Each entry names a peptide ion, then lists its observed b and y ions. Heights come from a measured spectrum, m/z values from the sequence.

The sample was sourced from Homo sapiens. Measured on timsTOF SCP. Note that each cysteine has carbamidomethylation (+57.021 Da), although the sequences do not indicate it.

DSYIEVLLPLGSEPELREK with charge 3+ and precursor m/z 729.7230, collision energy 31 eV
BEGIN PEAKS
    366.13	37 b3
    386.22	47 y6 2+
    479.21	41 b4
    608.26	14 b5
    674.38	32 y5
    684.38	29 y12 2+
    740.92	55 y13 2+
    790.46	88 y14 2+
    820.41	90 b7
    854.98	100 y15 2+
    911.52	29 y16 2+
    1044.53	32 y9
END PEAKS

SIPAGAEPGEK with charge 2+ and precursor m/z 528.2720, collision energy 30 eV
BEGIN PEAKS
    333.18	30 y3
    369.21	27 b4
    430.23	100 y4
    559.27	13 y5
    630.31	11 y6
    687.33	64 y7
    758.37	42 y8
    855.42	54 y9
END PEAKS

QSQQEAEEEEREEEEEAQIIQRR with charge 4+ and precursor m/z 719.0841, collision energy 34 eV
BEGIN PEAKS
    343.23	63 y5 2+
    344.16	47 b3
    442.77	100 y7 2+
    472.22	39 b4
    507.30	80 y8 2+
    571.82	35 y9 2+
    601.26	54 b5
    636.34	52 y10 2+
    813.51	42 y6
    843.43	14 y13 2+
END PEAKS

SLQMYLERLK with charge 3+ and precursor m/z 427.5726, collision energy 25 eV
BEGIN PEAKS
    329.18	34 b3
    411.25	51 y6 2+
    416.30	37 y3
    476.77	75 y7 2+
    540.80	34 y8 2+
    545.34	100 y4
    597.34	24 y9 2+
    623.29	49 b5
    658.42	75 y5
    821.49	57 y6
    952.53	32 y7
END PEAKS

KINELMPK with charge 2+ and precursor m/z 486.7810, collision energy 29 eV
BEGIN PEAKS
    242.19	40 b2
    244.17	74 y2
    356.23	36 b3
    375.21	25 y3
    485.27	37 b4
    488.29	16 y4
    598.36	25 b5
    617.33	27 y5
    729.40	55 b6
    731.38	100 y6
    826.45	4 b7
    844.46	32 y7
END PEAKS

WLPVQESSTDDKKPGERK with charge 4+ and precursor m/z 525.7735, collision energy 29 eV
BEGIN PEAKS
    293.67	45 y5 2+
    300.17	44 b2
    303.21	16 y2
    357.72	34 y6 2+
    397.22	17 b3
    421.76	83 y7 2+
    432.26	26 y3
    479.28	25 y8 2+
    489.28	46 y4
    496.29	33 b4
    536.79	48 y9 2+
    586.33	100 y5
    587.31	29 y10 2+
    624.35	22 b5
    630.83	28 y11 2+
    674.35	50 y12 2+
    714.43	20 y6
    738.87	47 y13 2+
    753.39	21 b6
    802.90	35 y14 2+
    806.40	3 b14 2+
    834.92	25 b15 2+
    842.52	20 y7
    852.43	36 y15 2+
    957.55	10 y8
    1072.57	12 y9
    1173.62	21 y10
END PEAKS

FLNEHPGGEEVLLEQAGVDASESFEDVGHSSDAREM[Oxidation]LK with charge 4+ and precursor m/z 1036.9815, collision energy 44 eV
BEGIN PEAKS
    321.16	6 b5 2+
    605.28	100 b11 2+
    661.82	60 b12 2+
    718.36	52 b13 2+
    782.89	72 b14 2+
    795.36	40 y14 2+
    846.92	58 b15 2+
    878.44	40 y7
    882.43	93 b16 2+
    910.94	93 b17 2+
    960.48	92 b18 2+
    1017.99	57 b19 2+
    1113.48	30 y20 2+
    1191.53	85 y22 2+
    1209.55	30 b11
    1227.05	57 y23 2+
    1322.64	38 b12
END PEAKS

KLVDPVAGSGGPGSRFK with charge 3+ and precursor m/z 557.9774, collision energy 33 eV
BEGIN PEAKS
    326.71	57 b6 2+
    341.25	16 b3
    346.20	86 y6 2+
    374.71	56 y7 2+
    403.22	58 y8 2+
    446.74	55 y9 2+
    450.28	38 y3
    456.28	70 b4
    475.25	40 y10 2+
    491.27	33 b11 2+
    510.76	100 y11 2+
    537.31	40 y4
    553.33	71 b5
    594.34	42 y5
    608.83	43 y13 2+
    652.40	46 b6
    666.34	43 y14 2+
    691.39	45 y6
    715.87	35 y15 2+
    723.44	25 b7
    748.41	36 y7
    772.41	37 y16 2+
    780.46	35 b8
    805.43	32 y8
    867.49	37 b9
    892.46	50 y9
    924.51	20 b10
    949.48	66 y10
    981.54	23 b11
    1020.52	46 y11
    1119.59	22 y12
END PEAKS

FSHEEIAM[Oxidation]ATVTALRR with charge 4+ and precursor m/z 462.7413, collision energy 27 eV
BEGIN PEAKS
    308.70	26 y5 2+
    331.22	49 y2
    358.23	77 y6 2+
    372.17	48 b3
    408.76	100 y7 2+
    444.27	55 y8 2+
    501.21	66 b4
    515.34	31 y4
    517.79	38 y9 2+
    553.31	58 y10 2+
    616.39	55 y5
    630.25	75 b5
    715.46	33 y6
    743.34	27 b6
    814.37	37 b7
    816.51	56 y7
    961.41	29 b8
END PEAKS

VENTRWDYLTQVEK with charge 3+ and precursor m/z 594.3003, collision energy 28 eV
BEGIN PEAKS
    229.12	24 b2
    276.16	41 y2
    343.16	57 b3
    359.21	37 y6 2+
    375.22	42 y3
    393.70	30 b6 2+
    444.21	30 b4
    451.21	30 b7 2+
    503.28	36 y4
    532.74	46 b8 2+
    589.29	4 b9 2+
    600.31	25 b5
    604.33	51 y5
    669.35	35 y10 2+
    703.84	8 b11 2+
    717.41	35 y6
    719.87	31 y11 2+
    776.89	100 y12 2+
    786.39	17 b6
    841.41	40 y13 2+
    880.48	35 y7
    901.42	24 b7
    995.50	27 y8
    1064.48	25 b8
    1181.58	48 y9
END PEAKS

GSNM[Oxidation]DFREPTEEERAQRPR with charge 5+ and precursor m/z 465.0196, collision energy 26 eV
BEGIN PEAKS
    428.27	47 y3
    556.33	4 y4
    585.80	64 y9 2+
    627.37	26 y5
    636.33	100 y10 2+
    958.47	15 y15 2+
END PEAKS

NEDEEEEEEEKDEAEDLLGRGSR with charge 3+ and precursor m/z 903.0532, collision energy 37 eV
BEGIN PEAKS
    359.12	96 b3
    488.16	72 b4
    723.37	63 y13 2+
    746.25	35 b6
    1045.98	100 y18 2+
    1175.02	35 y20 2+
    1232.53	78 y21 2+
END PEAKS

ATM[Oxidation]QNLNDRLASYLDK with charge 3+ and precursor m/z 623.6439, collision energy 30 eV
BEGIN PEAKS
    320.13	92 b3
    375.22	82 y3
    540.79	100 y9 2+
    562.23	85 b5
    597.81	79 y10 2+
    625.32	70 y5
    654.35	66 y11 2+
    696.36	81 y6
    711.37	88 y12 2+
    775.40	85 y13 2+
    809.44	76 y7
    848.92	37 y14 2+
END PEAKS